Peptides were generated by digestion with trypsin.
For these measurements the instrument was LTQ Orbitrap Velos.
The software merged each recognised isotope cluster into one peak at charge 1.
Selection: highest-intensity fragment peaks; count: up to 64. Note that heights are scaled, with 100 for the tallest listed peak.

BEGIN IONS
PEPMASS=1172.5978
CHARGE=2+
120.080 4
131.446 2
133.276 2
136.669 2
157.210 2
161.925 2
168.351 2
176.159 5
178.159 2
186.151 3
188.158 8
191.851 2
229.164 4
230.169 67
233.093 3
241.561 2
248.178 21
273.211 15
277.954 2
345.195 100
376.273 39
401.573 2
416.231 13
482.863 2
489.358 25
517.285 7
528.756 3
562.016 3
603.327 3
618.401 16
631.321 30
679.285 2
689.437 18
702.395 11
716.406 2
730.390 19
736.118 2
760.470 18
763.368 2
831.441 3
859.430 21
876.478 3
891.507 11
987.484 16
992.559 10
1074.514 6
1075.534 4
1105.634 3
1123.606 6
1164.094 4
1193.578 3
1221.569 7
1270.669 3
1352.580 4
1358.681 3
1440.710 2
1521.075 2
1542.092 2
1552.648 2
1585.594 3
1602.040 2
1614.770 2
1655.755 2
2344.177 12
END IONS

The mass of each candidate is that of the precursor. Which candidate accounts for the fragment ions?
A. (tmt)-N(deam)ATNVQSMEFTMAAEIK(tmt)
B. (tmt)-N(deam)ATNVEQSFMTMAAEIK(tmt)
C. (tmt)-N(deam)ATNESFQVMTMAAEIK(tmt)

Which one? B, (tmt)-N(deam)ATNVEQSFMTMAAEIK(tmt).

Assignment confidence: very high, 99%
What each peak is:
345.195  b1
230.169  whole tag
376.273  y1
631.321  b4
489.358  y2
859.430  b6
730.390  b5
689.437  y4
760.470  y5
618.401  y3
987.484  b7
416.231  b2
2344.177  prec
702.395  a5
891.507  y6
992.559  y7
517.285  b3
1123.606  y8
1074.514  b8
1164.094  prec-NH3++
120.080  Imm-F
233.093  internal-MT
603.327  a4
1270.669  y9
831.441  a6
1655.755  b13